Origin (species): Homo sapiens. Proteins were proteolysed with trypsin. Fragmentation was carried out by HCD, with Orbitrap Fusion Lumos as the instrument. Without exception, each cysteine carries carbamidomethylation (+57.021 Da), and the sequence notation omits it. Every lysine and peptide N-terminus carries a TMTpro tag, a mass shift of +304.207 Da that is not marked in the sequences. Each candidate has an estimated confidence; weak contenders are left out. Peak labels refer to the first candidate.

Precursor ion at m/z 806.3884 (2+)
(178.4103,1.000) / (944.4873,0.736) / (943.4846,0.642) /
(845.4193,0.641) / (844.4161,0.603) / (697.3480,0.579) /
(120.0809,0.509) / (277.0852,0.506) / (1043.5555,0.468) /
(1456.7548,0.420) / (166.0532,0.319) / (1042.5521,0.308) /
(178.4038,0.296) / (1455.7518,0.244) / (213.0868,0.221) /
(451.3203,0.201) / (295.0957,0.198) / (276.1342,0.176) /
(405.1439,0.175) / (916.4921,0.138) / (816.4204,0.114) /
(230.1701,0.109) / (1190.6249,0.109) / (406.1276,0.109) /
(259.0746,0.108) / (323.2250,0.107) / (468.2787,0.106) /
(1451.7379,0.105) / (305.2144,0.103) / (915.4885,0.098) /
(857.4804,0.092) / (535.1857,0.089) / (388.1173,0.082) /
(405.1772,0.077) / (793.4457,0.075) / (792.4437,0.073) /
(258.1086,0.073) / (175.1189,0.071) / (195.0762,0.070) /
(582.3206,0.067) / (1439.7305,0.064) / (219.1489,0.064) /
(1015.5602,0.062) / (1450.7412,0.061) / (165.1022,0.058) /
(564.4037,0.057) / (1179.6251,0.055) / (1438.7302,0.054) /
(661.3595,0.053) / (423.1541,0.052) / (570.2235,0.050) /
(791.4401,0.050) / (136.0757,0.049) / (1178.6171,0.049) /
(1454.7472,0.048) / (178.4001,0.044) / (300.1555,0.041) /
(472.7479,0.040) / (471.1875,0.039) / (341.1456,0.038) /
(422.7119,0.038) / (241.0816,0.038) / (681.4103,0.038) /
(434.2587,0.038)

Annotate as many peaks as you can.
166.0532 -> y1 +M[Oxidation], 295.0957 -> y2 +E, 423.1541 -> y3 +Q, 570.2235 -> y4 +F, 468.2787 -> b1 +Y, 582.3206 -> b2 +N, 697.3480 -> b3 +D, 844.4161 -> b4 +F, 943.4846 -> b5 +V, 1042.5521 -> b6 +V, 277.0852 -> y2-18, 405.1439 -> y3-18, 406.1276 -> y3-17, 816.4204 -> a4, 915.4885 -> a5, 405.1772 -> internal FQE, 120.0809 -> F immonium, 136.0757 -> Y immonium, 305.2144 -> tag ion, 845.4193 -> b4 iso1, 944.4873 -> b5 iso1

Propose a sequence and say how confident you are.
YNDFVVFQEM[Oxidation] (99%)